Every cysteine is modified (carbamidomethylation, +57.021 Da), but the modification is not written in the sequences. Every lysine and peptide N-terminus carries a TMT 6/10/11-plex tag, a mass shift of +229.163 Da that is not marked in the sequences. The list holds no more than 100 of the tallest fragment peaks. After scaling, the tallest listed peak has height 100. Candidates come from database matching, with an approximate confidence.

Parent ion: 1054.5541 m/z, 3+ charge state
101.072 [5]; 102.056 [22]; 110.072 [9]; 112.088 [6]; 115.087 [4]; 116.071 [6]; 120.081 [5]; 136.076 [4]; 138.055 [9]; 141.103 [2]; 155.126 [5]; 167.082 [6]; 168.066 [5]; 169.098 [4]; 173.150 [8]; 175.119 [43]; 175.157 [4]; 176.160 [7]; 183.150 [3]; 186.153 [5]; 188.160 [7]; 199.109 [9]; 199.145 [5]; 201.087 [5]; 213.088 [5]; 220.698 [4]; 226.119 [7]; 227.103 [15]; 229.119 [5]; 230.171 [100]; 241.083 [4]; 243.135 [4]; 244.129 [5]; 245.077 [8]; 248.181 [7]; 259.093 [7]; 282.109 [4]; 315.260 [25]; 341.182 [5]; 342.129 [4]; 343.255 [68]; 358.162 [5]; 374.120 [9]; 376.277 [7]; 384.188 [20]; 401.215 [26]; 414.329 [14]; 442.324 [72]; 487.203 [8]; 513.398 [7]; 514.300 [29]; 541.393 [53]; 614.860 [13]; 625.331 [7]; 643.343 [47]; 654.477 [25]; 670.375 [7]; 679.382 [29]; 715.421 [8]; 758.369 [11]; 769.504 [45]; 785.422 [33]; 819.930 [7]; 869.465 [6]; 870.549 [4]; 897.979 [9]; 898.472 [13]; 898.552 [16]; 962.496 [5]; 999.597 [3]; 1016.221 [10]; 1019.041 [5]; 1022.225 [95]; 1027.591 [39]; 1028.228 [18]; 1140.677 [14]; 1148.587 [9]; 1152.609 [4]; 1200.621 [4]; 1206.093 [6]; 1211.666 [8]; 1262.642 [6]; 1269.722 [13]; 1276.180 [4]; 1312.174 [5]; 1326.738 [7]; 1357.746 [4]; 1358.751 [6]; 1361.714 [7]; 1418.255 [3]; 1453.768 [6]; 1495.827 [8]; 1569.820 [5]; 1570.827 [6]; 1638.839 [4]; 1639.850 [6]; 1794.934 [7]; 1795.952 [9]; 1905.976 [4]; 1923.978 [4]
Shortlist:
1. LVVLDEELEGVS[Phospho]PDELKDELPER: high, 99%
Modifications: phosphorylation on S12
Precursor error: +6.5 ppm
Share of listed intensity explained: 72%
Bond coverage: 18 of 22
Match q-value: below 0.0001
Source protein: Glia maturation factor beta (Gmfb, Q9CQI3)
Residues: 42-64
Precursor neutral mass: 3160.640 Da
Order not shown by the fragments: V11-S12, P13-D14, L16-K17, P21-E22
Matched peaks:
  102.056 imm. E
  112.088 imm. R-NH3
  175.119 y1
  199.109 internal-PE-CO
  199.145 internal-VV
  213.088 internal-PD
  227.103 internal-PE
  229.119 internal-LD
  230.171 intact tag
  241.083 internal-EE-H2O
  243.135 internal-EL
  245.077 internal-DE
  259.093 internal-EE
  315.260 a1
  342.129 internal-PDE
  343.255 b1
  358.162 internal-LDE
  374.120 internal-DEE
  384.188 y3-NH3
  401.215 y3
  414.329 a2
  442.324 b2
  487.203 internal-LDEE
  513.398 a3
  514.300 y4
  541.393 b3
  614.860 y8^2+
  625.331 y5-H2O
  643.343 y5
  654.477 b4
  670.375 y9-H2O^2+
  679.382 y9^2+
  715.421 internal-DELK
  758.369 y6
  769.504 b5
  785.422 y11^2+
  819.930 y12-H3PO4^2+
  869.465 y13-H3PO4^2+
  870.549 a6
  897.979 y14-H3PO4^2+
  898.552 b6
  962.496 y15-H3PO4^2+
  999.597 a7
  1019.041 y16-H3PO4^2+
  1027.591 b7
  1140.677 b8
  1269.722 b9
  1326.738 b10
  1357.746 y9
  1358.751 y9 isotope
  1794.934 y14-H3PO4
  1795.952 y14-H3PO4 isotope
  1923.978 y15-H3PO4

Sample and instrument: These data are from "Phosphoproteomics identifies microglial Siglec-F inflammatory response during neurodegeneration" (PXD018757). Material from Mus musculus was analysed. Digested with trypsin. The data were collected using HCD fragmentation.